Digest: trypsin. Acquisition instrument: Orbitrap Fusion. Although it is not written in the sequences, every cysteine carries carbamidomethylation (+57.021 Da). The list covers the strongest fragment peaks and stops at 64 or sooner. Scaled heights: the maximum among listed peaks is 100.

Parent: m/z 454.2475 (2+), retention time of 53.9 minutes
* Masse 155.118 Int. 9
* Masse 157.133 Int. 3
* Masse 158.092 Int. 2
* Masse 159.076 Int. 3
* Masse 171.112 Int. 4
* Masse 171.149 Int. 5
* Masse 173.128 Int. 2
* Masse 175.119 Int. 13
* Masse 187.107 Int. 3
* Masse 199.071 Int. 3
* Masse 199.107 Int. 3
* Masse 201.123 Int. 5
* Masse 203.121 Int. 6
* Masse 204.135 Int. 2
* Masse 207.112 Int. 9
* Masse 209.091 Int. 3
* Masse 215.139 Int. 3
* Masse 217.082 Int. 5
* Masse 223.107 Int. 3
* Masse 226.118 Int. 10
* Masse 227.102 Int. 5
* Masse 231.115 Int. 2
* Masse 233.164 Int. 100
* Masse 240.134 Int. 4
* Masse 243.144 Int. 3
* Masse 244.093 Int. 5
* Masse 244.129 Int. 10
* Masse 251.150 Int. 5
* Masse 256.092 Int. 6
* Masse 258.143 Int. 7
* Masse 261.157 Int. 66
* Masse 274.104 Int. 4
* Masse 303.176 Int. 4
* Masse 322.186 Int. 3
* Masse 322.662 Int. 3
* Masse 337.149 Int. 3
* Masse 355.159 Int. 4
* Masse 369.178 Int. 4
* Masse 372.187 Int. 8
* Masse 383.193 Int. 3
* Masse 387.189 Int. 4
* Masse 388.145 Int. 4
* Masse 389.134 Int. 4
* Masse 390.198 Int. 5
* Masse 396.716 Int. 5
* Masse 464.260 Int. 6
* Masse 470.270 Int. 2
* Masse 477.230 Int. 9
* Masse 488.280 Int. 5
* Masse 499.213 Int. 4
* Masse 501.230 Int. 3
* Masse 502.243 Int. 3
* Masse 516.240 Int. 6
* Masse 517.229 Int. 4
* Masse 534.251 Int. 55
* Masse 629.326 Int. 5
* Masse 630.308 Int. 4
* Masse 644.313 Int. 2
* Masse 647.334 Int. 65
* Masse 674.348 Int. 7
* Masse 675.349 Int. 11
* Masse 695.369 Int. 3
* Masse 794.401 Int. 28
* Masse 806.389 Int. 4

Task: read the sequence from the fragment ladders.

Precursor m/z = 454.2475, charge = 2+, neutral mass = 906.480 Da.

y ladder from the C-terminus, baseline water + proton = 19.018:
y(n) 390.198: +371.180 = a gap (residues unknown)
y(n) 477.230: +87.032 = S
y(n) 534.251: +57.021 = G
y(n) 794.401: +260.150 = maybe F + L/I; order not shown
How far from the last y ion to MH+? 113.09 = L/I

b ions, from the N-terminus, starting at a proton (1.007):
b2 261.157: +260.150 = maybe F + L/I; order not shown
b(n) 647.334: +386.177 = a gap (residues unknown)
What remains between the final b ion and the whole peptide (MH+, less water)? 242.14 = maybe E + L/I, or K + N; order not shown

Between the cleavages of b 261.157 and y 794.401, by the precursor mass: 147.06 = F
Between the cleavages of b 261.157 and y 534.251, by the precursor mass: 113.09 = L/I
Between the cleavages of b 647.334 and y 390.198, by the precursor mass: 129.04 = E

Partial sequence: LFLGSE[242.14 Da]. L is written for L/I.

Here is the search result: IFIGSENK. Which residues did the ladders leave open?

The gap of 242.14 is NK, calculated 242.138.
Peptide mass: 906.481 Da (calculated).

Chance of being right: 99%
Annotated peaks: {"internal IG": 171.112, "internal SE-18": 199.071, "internal SE": 217.082, "a2": 233.164, "internal IGS-18": 240.134, "y2-18": 243.144, "internal EN": 244.093, "y2-17": 244.129, "internal GSE-18": 256.092, "internal IGS": 258.143, "b2": 261.157, "internal GSE": 274.104, "y3-18": 372.187, "internal IGSE": 387.189, "internal GSEN": 388.145, "y3": 390.198, "y4": 477.230, "y5-18": 516.240, "y5-17": 517.229, "y5": 534.251, "b6-18": 629.326, "y6-17": 630.308, "b6": 647.334, "y7": 794.401}